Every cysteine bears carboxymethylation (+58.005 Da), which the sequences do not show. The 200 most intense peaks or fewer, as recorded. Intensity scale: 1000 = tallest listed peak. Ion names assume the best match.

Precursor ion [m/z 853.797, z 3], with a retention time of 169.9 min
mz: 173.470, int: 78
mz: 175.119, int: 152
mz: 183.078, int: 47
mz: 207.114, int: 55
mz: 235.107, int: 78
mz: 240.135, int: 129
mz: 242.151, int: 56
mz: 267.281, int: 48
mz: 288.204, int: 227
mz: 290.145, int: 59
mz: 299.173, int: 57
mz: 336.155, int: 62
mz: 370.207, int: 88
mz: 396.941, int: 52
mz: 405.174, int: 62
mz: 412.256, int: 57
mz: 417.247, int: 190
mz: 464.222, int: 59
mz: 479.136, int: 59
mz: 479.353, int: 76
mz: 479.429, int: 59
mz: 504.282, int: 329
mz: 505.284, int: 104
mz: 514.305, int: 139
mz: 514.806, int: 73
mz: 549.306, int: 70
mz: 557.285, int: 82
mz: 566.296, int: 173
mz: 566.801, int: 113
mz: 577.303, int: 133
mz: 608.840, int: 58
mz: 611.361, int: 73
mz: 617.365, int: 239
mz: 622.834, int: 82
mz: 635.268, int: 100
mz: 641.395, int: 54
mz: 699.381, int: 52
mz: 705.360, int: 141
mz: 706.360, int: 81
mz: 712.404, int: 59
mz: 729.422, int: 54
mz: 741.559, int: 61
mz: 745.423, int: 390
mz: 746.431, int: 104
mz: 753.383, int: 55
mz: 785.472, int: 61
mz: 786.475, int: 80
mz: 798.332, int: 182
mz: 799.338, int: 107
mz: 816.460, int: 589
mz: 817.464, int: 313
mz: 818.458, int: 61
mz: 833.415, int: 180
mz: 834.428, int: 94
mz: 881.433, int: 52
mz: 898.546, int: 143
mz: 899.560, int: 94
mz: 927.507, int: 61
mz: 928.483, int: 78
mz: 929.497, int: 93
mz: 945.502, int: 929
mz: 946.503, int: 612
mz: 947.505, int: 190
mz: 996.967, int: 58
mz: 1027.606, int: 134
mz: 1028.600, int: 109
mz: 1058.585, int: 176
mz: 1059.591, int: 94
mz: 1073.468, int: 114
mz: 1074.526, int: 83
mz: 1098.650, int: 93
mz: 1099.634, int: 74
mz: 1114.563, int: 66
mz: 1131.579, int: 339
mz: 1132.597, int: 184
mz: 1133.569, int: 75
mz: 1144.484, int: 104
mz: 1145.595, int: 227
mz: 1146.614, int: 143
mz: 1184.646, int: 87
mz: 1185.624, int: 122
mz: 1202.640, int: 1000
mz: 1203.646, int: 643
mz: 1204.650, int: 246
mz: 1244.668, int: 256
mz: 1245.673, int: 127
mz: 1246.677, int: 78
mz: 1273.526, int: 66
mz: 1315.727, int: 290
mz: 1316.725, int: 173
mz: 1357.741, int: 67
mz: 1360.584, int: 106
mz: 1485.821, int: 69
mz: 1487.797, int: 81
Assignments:
1202.640  y11
945.502  y8
1203.646  y11 M+1
946.503  y8 M+1
816.460  y7
745.423  y6
1131.579  b10
504.282  y4
817.464  y7 M+1
1315.727  y12
1244.668  b11
1204.650  y11 M+2
617.365  y5
288.204  y2
417.247  y3
947.505  y8 M+2
833.415  b7
1058.585  y9
1316.725  y12 M+1
175.119  y1
705.360  b6
577.303  b5
1245.673  b11 M+1
1185.624  y11-NH3
746.431  y6 M+1
505.284  y4 M+1
1059.591  y9 M+1
370.207  int QLQ
1184.646  y11-H2O
706.360  b6 M+1
235.107  b2
928.483  b8-H2O
1246.677  b11 M+2
549.306  a5
1485.821  y14
1357.741  b12
1114.563  b10-NH3
336.155  b3
464.222  b4
299.173  int IQG
412.256  int IQGL
242.151  int QL
207.114  a2
ID: YATQLQQIQGLIGSIEAQLSELR (very high, 99%)
Formula: C112H187N31O37 | Share of listed intensity explained: 67% | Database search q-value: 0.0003 | Protein: Keratin, type I cytoskeletal 14 (LOC100737113, A0A4X1UA21) | Neutral mass: 2558.369 Da
Another precursor seems to contribute: RPLFTLGIEATSEAQFYTEDDR [z=3] - y2 290.145, y3 405.174, y5 635.268, b7 785.472, y6 798.332

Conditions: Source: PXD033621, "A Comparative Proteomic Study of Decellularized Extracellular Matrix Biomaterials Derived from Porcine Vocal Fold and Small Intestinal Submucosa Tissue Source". Species sampled: Sus scrofa. Experimental condition: material: vocal fold; treatment: decellularized. enzyme=trypsin. Instrument = Orbitrap Fusion.